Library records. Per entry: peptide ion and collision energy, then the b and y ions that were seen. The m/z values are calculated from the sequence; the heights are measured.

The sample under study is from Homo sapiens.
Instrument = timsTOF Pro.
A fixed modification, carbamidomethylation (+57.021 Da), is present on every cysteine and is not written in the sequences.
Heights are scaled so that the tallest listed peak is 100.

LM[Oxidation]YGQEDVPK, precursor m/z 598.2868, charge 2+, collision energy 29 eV
458.261, 100% "y4" / 587.304, 57% "y5" / 715.362, 50% "y6" / 738.313, 63% "b6" / 772.384, 77% "y7" / 853.340, 45% "b7"
935.447, 54% "y8" / 1082.482, 59% "y9"

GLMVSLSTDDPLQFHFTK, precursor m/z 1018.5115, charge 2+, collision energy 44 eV
395.229, 82% "y3" / 401.222, 100% "b4" / 488.254, 65% "b5" / 532.288, 66% "y4" / 601.338, 86% "b6" / 679.356, 45% "y5"
688.370, 45% "b7" / 807.415, 25% "y6" / 904.444, 67% "b9" / 1017.552, 60% "y8" / 1019.471, 86% "b10" / 1132.579, 10% "y9"
1247.605, 47% "y10" / 1435.685, 54% "y12"

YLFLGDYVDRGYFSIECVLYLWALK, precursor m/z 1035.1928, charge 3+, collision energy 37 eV
277.155, 90% "b2" / 517.313, 50% "y4" / 630.397, 100% "y5" / 906.545, 38% "y7" / 1156.059, 71% "b19²⁺"

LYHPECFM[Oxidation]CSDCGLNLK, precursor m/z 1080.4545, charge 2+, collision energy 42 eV
414.214, 100% "b3" / 544.345, 59% "y5" / 640.309, 55% "b5" / 704.376, 66% "y6" / 800.340, 92% "b6" / 1066.466, 53% "y9"

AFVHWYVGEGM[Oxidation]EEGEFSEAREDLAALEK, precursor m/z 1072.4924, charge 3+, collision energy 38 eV
455.240, 72% "b4" / 460.277, 64% "y4" / 641.319, 100% "b5" / 804.383, 44% "b6" / 1089.515, 11% "b9" / 1381.119, 89% "y24²⁺"

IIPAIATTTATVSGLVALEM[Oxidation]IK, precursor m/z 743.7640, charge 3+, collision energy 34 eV
395.265, 53% "b4" / 407.232, 35% "y3" / 410.236, 47% "y7²⁺" / 508.349, 59% "b5" / 536.275, 65% "y4" / 538.805, 70% "y10²⁺"
579.386, 26% "b6" / 649.359, 48% "y5" / 680.434, 34% "b7" / 720.396, 39% "y6" / 819.464, 100% "y7" / 989.570, 21% "y9"
1002.058, 48% "y20²⁺" / 1076.602, 20% "y10"